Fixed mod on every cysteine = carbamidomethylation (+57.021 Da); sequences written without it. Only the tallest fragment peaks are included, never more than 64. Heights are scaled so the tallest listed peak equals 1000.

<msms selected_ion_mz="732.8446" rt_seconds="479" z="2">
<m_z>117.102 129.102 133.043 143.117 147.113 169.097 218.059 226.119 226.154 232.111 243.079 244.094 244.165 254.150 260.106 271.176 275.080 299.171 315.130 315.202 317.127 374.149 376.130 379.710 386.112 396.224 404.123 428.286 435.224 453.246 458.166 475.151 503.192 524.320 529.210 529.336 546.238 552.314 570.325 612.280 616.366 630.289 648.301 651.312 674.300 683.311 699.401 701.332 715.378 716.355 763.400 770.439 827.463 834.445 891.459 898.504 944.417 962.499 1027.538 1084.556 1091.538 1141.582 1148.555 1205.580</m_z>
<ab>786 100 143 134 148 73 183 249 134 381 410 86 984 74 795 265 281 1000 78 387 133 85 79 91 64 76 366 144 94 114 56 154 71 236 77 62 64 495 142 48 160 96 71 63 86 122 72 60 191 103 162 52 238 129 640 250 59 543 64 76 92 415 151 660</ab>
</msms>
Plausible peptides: {"VCGGEAGAM[+15.9949]STLAPK": "99%"}
Mass error: -0.1 ppm
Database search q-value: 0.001
Protein: Large ribosomal subunit protein uL11 (rpl12, Q54J50)
Species: Dictyostelium discoideum
Precursor neutral mass: 1463.675 Da
Marked peaks: 129.10 [y1-18], 133.04 [imm C(cam)], 147.11 [y1], 169.10 [int. AP], 218.06 [int. CG], 226.15 [y2-18], 232.11 [a2], 244.09 [int. GGE], 244.17 [y2], 260.11 [b2], 275.08 [int. CGG], 315.13 [int. GGEA], 315.20 [y3], 317.13 [b3], 374.15 [b4], 404.12 [int. CGGE], 428.29 [y4], 503.19 [b5], 529.34 [y5], 616.37 [y6], 651.31 [y14-64^2], 674.30 [y14-18^2], 683.31 [y14^2], 699.40 [y7-64], 763.40 [y7], 770.44 [y8-64], 827.46 [y9-64], 834.45 [y8], 891.46 [y9], 898.50 [y10-64], 962.50 [y10], 1027.54 [y11-64], 1084.56 [y12-64], 1091.54 [y11], 1141.58 [y13-64], 1148.56 [y12], 1205.58 [y13]

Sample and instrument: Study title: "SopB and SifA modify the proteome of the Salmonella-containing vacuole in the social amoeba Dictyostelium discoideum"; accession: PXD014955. The study's record names Dictyostelium discoideum and Salmonella enterica subsp. enterica serovar Typhimurium str. 14028S. The study asks how the Salmonella Typhimurium effectors SopB and SifA remodel the Salmonella-containing vacuole in the amoeba Dictyostelium discoideum. Fractions enriched in the vacuoles were isolated from amoebae infected with wild-type, sopB or sifA bacteria and analysed by gel-fractionated shotgun proteomics. Sample details: fraction: gel slice 7. Proteolytic enzyme: trypsin. Instrument = Q Exactive; fragmentation = HCD.